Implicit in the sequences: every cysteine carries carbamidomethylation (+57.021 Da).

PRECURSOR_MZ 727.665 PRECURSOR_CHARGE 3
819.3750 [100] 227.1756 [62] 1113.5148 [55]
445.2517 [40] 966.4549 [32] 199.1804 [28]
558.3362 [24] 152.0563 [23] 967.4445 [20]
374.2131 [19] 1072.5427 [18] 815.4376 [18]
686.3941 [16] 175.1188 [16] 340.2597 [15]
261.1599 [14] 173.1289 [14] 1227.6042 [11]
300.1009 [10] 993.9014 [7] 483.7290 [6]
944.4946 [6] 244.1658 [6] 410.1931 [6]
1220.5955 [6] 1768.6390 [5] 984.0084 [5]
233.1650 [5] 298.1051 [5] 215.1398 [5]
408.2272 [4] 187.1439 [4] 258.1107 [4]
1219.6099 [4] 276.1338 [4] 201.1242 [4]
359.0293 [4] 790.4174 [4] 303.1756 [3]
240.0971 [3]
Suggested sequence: EGMEADESIFGAEEQLAAQR
Reliability: secure
Runners-up: n/a
PTMs: none
Elemental formula: C90H141N25O36S
Monoisotopic mass: 2179.9692 Da
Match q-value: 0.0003
Protein match: Splicing factor Cactin (cacn-1, G5EG14)
Residues: 512-531
Residues whose order the peaks leave open: E1-I9, G11-E13
Peak annotations: 175.1188 -> y1; 240.0971 -> int(GAE-H2O); 258.1107 -> int(GAE); 276.1338 -> int(FGA); 300.1009 -> b3-H2O; 303.1756 -> y2; 374.2131 -> y3; 408.2272 -> y7(2+); 445.2517 -> y4; 558.3362 -> y5; 686.3941 -> y6; 815.4376 -> y7; 1072.5427 -> y10; 1219.6099 -> y11

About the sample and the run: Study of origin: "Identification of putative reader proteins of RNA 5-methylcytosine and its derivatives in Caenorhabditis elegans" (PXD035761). Species: Caenorhabditis elegans. Experimental condition: material: whole worm lysate, RNA bait pulldown; time: gravid adult; medium: NGM plates with E. coli HB101. Protein digestion was performed with trypsin. The mass spectrometer used for acquisition was Q Exactive. Fragment peaks have been charge-reduced to 1+ wherever their charge could be determined.